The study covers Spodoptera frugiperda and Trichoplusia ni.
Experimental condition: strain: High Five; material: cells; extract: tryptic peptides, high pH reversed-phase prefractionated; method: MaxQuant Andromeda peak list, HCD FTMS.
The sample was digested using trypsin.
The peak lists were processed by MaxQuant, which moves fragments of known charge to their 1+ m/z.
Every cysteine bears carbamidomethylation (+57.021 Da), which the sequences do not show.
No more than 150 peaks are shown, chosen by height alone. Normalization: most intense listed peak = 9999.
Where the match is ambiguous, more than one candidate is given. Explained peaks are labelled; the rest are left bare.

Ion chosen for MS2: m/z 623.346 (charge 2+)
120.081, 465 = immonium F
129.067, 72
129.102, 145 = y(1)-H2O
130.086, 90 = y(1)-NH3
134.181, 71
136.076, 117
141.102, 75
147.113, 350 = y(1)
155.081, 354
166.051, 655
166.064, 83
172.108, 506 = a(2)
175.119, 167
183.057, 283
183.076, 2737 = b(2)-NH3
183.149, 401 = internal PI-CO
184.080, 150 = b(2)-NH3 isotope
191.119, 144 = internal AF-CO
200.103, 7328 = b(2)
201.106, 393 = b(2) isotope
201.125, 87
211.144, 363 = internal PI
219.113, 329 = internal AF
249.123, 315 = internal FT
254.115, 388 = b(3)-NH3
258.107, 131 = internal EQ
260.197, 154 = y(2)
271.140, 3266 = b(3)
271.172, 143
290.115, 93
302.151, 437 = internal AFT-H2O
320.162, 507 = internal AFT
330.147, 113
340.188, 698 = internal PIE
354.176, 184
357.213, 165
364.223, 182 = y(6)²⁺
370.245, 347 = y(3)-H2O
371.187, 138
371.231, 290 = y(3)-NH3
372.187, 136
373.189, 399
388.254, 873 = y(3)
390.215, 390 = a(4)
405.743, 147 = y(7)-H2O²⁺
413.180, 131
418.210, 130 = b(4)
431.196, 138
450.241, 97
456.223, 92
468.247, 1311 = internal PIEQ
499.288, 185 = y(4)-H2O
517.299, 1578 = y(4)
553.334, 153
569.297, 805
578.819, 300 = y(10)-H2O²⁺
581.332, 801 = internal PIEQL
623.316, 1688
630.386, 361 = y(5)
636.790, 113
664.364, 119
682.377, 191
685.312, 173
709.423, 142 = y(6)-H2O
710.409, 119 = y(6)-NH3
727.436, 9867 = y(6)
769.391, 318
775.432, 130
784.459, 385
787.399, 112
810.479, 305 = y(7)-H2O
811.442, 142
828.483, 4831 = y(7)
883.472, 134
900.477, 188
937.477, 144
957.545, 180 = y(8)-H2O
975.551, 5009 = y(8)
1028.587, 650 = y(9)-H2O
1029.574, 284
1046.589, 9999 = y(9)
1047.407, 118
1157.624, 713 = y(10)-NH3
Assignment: AQAFTPIEQLK
Reliability: very strong
PTMs: none
Calculated monoisotopic mass: 1244.6765 Da
Protein: Conserved oligomeric Golgi complex subunit 3 (LOC113496363, A0A7E5VSN1)
Residues: 681-691
Organism: Trichoplusia ni
Stretches of unproven order: A1-Q2